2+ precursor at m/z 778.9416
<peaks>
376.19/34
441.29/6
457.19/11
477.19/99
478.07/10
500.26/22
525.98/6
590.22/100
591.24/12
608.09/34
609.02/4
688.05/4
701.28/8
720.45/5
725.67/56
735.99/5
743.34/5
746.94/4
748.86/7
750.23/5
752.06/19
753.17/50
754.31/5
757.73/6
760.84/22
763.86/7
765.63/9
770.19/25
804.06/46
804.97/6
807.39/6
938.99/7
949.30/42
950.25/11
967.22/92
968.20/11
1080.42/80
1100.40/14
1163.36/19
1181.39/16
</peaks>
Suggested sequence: (+229.16)-INC(+47.98)PVYITK(+229.16)
Posterior probability: 0.90
Mods: a TMT 6/10/11-plex tag on the N-terminus, trioxidation on C3 and a TMT 6/10/11-plex tag on K9
Chemical formula: C64[13C]8H119N13[15N]2O20S
Observed mass: 1555.869 Da
Marked peaks: 590.22 y3; 477.19 y2; 967.22 b6; 1080.42 b7; 753.17 y4; 804.06 b5; 949.30 y6; 376.19 y1; 608.09 b3; 1163.36 b8-H2O; 1181.39 b8; 1100.40 y7; 591.24 y3 13C; 457.19 b2; 968.20 b6 13C; 478.07 y2 13C; 804.97 b5 13C; 754.31 y4 13C; 609.02 b3 13C; 688.05 b4-NH3

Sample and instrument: The sample material stems from Mus musculus. Proteins were cut into peptides with trypsin. For these spectra the fragmentation method was CID. Expect fragment mass errors of up to 0.5 m/z.